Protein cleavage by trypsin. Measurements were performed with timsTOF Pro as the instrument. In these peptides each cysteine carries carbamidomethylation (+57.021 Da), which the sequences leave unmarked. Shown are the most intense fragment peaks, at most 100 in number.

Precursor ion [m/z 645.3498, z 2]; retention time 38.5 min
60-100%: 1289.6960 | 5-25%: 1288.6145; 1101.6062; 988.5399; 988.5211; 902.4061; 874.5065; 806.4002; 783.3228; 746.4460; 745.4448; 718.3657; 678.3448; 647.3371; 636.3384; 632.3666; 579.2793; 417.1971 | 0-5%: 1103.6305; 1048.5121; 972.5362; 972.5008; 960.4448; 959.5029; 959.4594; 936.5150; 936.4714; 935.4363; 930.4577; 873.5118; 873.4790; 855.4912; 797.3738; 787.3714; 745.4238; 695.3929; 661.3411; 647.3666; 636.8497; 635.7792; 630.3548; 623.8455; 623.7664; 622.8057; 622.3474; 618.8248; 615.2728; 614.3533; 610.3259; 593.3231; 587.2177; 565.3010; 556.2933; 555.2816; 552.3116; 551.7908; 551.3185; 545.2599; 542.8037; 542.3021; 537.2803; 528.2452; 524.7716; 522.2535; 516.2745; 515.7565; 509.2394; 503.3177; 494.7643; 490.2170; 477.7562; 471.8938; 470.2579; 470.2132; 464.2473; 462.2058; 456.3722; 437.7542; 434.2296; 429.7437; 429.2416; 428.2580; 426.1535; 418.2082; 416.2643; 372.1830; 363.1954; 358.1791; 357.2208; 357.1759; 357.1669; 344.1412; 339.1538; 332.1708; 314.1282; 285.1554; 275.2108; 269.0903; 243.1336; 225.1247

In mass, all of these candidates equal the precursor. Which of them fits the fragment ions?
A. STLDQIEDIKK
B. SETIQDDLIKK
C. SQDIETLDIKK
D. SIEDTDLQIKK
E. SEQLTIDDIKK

A, that is, STLDQIEDIKK. Ion matches (b and y): 13 for A, 2 for B, 4 for C, 2 for D and 4 for E.

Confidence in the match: 0.99
Peak assignments:
y2 275.2108
internal LDQ 357.1759
b4 417.1971
y7-18^2+ 428.2580
internal LDQI 470.2579
y8^2+ 494.7643
y4 503.3177
y9-18^2+ 542.3021
y9-17^2+ 542.8037
b5 545.2599
y9^2+ 551.3185
y10-17^2+ 593.3231
y5-18 614.3533
y5 632.3666
p-18^2+ 636.3384
p-17^2+ 636.8497
y6 745.4448
b7 787.3714
y7-18 855.4912
y7 873.5118
b8 902.4061
y8 988.5399
y9 1101.6062
p 1289.6960